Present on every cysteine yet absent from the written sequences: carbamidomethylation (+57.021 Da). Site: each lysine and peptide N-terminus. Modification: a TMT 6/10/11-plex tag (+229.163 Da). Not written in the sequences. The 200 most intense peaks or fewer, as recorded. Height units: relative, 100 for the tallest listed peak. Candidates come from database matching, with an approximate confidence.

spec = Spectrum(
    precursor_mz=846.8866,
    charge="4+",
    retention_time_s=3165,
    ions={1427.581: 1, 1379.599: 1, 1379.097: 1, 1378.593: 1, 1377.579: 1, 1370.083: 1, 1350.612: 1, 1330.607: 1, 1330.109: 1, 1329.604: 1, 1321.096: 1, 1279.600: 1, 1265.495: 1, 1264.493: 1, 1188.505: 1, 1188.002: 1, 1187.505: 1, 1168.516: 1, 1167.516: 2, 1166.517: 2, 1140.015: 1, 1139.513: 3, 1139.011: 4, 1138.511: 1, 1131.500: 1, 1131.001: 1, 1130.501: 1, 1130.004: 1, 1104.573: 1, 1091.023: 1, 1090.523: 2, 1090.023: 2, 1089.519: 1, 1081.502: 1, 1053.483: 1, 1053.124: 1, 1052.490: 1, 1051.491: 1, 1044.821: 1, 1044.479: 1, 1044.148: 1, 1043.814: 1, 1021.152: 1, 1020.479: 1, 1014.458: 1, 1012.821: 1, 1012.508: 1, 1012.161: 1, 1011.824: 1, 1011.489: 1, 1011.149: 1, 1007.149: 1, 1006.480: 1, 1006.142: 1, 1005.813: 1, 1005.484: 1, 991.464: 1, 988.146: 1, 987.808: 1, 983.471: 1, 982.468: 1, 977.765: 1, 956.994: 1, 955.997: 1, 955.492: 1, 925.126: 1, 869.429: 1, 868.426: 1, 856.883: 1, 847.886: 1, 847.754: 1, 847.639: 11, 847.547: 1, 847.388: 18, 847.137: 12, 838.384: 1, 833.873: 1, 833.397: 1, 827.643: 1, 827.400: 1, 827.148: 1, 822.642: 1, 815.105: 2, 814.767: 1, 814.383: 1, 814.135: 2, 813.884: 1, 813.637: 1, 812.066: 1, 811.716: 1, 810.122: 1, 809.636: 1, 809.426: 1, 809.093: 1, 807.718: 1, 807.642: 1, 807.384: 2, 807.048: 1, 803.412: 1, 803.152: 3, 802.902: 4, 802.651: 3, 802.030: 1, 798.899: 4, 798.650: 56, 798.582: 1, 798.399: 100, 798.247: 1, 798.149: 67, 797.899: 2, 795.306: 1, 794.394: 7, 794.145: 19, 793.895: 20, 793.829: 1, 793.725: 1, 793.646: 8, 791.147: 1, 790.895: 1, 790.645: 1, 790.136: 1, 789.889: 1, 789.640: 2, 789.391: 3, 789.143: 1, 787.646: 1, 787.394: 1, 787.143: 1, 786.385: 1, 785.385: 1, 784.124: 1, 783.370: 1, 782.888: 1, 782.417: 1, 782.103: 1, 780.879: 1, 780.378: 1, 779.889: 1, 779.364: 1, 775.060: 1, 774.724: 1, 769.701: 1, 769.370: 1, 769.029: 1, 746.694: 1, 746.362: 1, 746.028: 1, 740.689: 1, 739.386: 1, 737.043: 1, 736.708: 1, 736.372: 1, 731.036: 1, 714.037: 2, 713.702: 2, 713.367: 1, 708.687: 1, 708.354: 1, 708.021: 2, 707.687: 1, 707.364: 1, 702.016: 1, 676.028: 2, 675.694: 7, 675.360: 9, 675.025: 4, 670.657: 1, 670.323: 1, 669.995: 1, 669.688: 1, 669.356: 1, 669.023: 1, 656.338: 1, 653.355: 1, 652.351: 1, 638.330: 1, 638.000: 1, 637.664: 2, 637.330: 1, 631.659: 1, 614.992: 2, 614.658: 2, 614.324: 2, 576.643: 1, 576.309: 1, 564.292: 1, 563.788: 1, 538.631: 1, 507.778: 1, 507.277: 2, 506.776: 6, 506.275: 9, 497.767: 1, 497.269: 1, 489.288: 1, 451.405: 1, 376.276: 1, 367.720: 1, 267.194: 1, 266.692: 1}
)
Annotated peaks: y(1) +K 376.28, y(2)(2+) +R 266.69, y(4)(2+) +SD 367.72, y(6)(2+) +YN 506.28, y(7)(2+) +D 563.79, y(10)(3+) +NKE 576.31, y(11)(3+) +N 614.32, y(12)(3+) +S(ph) 670.00, y(13)(3+) +I 707.69, y(14)(3+) +D 746.03, b(3) +STA 489.29, b(4) +Y 652.35, b(5) +S 739.39, b(6) +E 868.43, b(7) +N 982.47, b(9) +S(ph)D 1264.49, b(10) +I 1377.58, b(16)(2+) 1187.51, y(6)-H2O(2+) 497.27, y(12)-H3PO4(2+) 955.49, b(8)-H3PO4 1051.49, b(9)-H3PO4 1166.52, b(10)-H3PO4 1279.60, b(16)-H3PO4(2+) 1138.51, y(2)(2+) iso1 267.19, y(6)-H2O(2+) iso1 497.77, y(6)(2+) iso1 506.78, y(6)(2+) iso2 507.28, y(6)(2+) iso3 507.78, y(7)(2+) iso1 564.29, y(10)(3+) iso1 576.64, y(11)(3+) iso1 614.66, y(11)(3+) iso2 614.99, b(4) iso1 653.36, y(12)(3+) iso1 670.32, y(12)(3+) iso2 670.66, y(13)(3+) iso1 708.02, y(13)(3+) iso2 708.35, y(13)(3+) iso3 708.69, b(6) iso1 869.43, y(12)-H3PO4(2+) iso1 956.00, b(7) iso1 983.47, b(8)-H3PO4 iso1 1052.49, b(9)-H3PO4 iso1 1167.52, b(9)-H3PO4 iso2 1168.52, b(16)(2+) iso1 1188.00, b(16)(2+) iso2 1188.51, b(9) iso1 1265.50
ID: STAYSENS(ph)DIS(ph)NNKEDYNSDRK, medium; else S(ph)TAYSENSDIS(ph)NNKEDYNSDRK, very low; else STAYS(ph)ENSDIS(ph)NNKEDYNSDRK, very low
These differ only in where the modification sits.
Taxon: Plasmodium falciparum

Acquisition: The sample originates from Plasmodium falciparum 3D7. Recorded for this sample: strain: 3D7 DiCre PP7-HA:loxP; material: schizonts (saponin-lysed parasite pellet); medium: RPMI 1640 with Albumax II in human erythrocytes; extract: SMOAC phosphopeptide enrichment, basic reversed-phase fractionation; tmt channels: vehicle (DMSO) vs rapamycin-induced PP7 disruption, 5 each; fraction: fraction 4. Proteins were cut into peptides with trypsin. The instrument was Orbitrap Eclipse, and the fragmentation method was CID.